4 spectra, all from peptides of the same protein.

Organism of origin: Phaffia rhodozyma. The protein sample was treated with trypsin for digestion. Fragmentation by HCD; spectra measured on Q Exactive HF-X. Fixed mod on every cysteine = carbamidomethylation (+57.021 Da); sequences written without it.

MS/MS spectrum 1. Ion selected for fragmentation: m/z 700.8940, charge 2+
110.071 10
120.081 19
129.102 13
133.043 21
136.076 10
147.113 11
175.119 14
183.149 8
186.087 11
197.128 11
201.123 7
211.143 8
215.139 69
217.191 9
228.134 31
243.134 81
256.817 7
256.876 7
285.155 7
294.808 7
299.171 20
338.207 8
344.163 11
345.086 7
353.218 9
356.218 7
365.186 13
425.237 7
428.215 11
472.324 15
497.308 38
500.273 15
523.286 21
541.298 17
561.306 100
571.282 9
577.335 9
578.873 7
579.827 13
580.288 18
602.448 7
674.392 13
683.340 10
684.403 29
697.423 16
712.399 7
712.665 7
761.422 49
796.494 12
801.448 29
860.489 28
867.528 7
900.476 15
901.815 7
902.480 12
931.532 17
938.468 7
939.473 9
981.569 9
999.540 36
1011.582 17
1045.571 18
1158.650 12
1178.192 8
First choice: EIINAVSIPVM[+15.9949]AK - very strong, 99%
Peak annotations: 147.113 -> y1, 365.186 -> y3, 561.306 -> y5, 674.392 -> y6, 761.422 -> y7, 860.489 -> y8, 931.532 -> y9, 1045.571 -> y10, 523.286 -> y10++, 1158.650 -> y11, 579.827 -> y11++, 243.134 -> b2, 356.218 -> b3, 541.298 -> b5, 129.102 -> y1-H2O, 201.123 -> y2-NH3, 497.308 -> y5-CH4SO, 697.423 -> y7-CH4SO, 796.494 -> y8-CH4SO, 867.528 -> y9-CH4SO, 981.569 -> y10-CH4SO, 338.207 -> b3-H2O, 215.139 -> a2, 183.149 -> IP-CO internal, 186.087 -> NA internal, 197.128 -> PV internal, 211.143 -> IP internal, 228.134 -> IN internal, 285.155 -> NAV internal, 299.171 -> INA internal, 344.163 -> PVM[+15.9949] internal

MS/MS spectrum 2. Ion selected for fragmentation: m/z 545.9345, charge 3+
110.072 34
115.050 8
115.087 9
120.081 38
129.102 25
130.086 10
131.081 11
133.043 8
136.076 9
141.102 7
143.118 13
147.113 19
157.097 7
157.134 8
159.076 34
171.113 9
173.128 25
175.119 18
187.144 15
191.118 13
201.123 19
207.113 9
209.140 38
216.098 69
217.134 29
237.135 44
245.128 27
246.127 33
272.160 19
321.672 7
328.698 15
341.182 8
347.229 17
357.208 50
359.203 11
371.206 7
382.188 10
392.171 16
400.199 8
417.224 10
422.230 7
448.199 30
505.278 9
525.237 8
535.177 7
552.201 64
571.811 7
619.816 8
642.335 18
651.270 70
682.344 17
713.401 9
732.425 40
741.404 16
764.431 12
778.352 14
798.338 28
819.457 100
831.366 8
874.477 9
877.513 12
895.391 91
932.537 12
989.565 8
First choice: HVYK[+114.0429]VPFVCGCR - very strong, 99%
Peak annotations: 175.119 -> y1, 392.171 -> y3, 552.201 -> y4, 651.270 -> y5, 798.338 -> y6, 895.391 -> y7, 448.199 -> y7++, 237.135 -> b2, 400.199 -> b3, 642.335 -> b4, 321.672 -> b4++, 741.404 -> b5, 371.206 -> b5++, 535.177 -> y4-NH3, 382.188 -> b3-H2O, 209.140 -> a2, 217.134 -> PF-CO internal, 245.128 -> PF internal, 505.278 -> VYK[+114.0429] internal, 110.072 -> imm H, 120.081 -> imm F, 133.043 -> imm C(cam), 136.076 -> imm Y
Apparently also in the isolation window: TGLSGNTLSLK [z=2] - 147.113 -> y1, 159.076 -> b2, 272.160 -> b3, 347.229 -> y3, 732.425 -> y7, 819.457 -> y8, 932.537 -> y9, 989.565 -> y10

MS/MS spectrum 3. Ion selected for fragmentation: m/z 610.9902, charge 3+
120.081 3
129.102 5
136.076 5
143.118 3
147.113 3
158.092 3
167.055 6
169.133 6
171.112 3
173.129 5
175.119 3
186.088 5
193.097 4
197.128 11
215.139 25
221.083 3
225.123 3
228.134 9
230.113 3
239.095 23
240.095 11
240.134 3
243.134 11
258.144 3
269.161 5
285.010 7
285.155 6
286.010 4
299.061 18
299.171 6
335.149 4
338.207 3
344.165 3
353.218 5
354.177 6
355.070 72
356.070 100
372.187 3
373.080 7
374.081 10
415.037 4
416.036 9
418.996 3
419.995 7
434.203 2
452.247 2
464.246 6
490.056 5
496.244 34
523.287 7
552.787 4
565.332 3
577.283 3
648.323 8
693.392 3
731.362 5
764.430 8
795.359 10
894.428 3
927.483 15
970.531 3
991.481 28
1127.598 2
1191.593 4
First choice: EIINAVSIPVM[+15.9949]AK[+114.0429]CR - very strong, 99%
Peak annotations: 175.119 -> y1, 335.149 -> y2, 577.283 -> y3, 648.323 -> y4, 795.359 -> y5, 894.428 -> y6, 991.481 -> y7, 496.244 -> y7++, 552.787 -> y8++, 1191.593 -> y9, 243.134 -> b2, 158.092 -> y1-NH3, 731.362 -> y5-CH4SO, 927.483 -> y7-CH4SO, 464.246 -> y7-CH4SO++, 1127.598 -> y9-CH4SO, 225.123 -> b2-H2O, 338.207 -> b3-H2O, 452.247 -> b4-H2O, 523.287 -> b5-H2O, 215.139 -> a2, 240.134 -> AVS-H2O internal, 258.144 -> AVS internal, 285.155 -> NAV internal, 299.171 -> INA internal, 344.165 -> PVM[+15.9949] internal, 372.187 -> NAVS internal

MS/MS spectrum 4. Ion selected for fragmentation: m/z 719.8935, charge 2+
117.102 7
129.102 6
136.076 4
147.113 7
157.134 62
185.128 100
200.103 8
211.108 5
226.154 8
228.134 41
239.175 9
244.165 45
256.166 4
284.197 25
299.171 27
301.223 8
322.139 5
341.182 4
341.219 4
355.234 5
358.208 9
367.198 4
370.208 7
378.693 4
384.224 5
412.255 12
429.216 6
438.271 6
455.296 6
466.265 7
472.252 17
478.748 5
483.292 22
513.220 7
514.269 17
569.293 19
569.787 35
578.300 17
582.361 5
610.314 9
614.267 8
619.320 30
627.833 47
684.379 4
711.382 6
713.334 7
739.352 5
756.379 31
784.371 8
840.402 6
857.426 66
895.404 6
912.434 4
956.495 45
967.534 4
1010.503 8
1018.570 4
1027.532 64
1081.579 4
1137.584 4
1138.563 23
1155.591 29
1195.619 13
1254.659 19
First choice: AIVQAVTHFNNPK - very strong, 99%
Peak annotations: 147.113 -> y1, 244.165 -> y2, 358.208 -> y3, 472.252 -> y4, 619.320 -> y5, 756.379 -> y6, 378.693 -> y6++, 857.426 -> y7, 429.216 -> y7++, 956.495 -> y8, 478.748 -> y8++, 1027.532 -> y9, 514.269 -> y9++, 1155.591 -> y10, 578.300 -> y10++, 1254.659 -> y11, 627.833 -> y11++, 684.379 -> y12++, 185.128 -> b2, 284.197 -> b3, 412.255 -> b4, 483.292 -> b5, 582.361 -> b6, 967.534 -> b9, 1081.579 -> b10, 1195.619 -> b11, 129.102 -> y1-H2O, 226.154 -> y2-H2O, 341.182 -> y3-NH3, 739.352 -> y6-NH3, 840.402 -> y7-NH3, 1010.503 -> y9-NH3, 1137.584 -> y10-H2O, 1138.563 -> y10-NH3, 569.293 -> y10-H2O++, 569.787 -> y10-NH3++, 466.265 -> b5-NH3, 157.134 -> a2, 455.296 -> a5, 711.382 -> parent-NH3++, 200.103 -> QA internal, 228.134 -> VQ internal, 299.171 -> VQA internal, 341.219 -> IVQ internal, 513.220 -> HFNN internal

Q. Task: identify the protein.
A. pyridoxal 5'-phosphate synthase (glutamine hydrolyzing) (A0A0F7SIU1).

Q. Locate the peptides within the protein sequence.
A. EIINAVSIPVMAK (100-112), EIINAVSIPVMAKCR (100-114), HVYKVPFVCGCR (150-161), AIVQAVTHFNNPK (281-293).

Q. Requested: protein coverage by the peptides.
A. 40 of 325 amino acid residues (12%).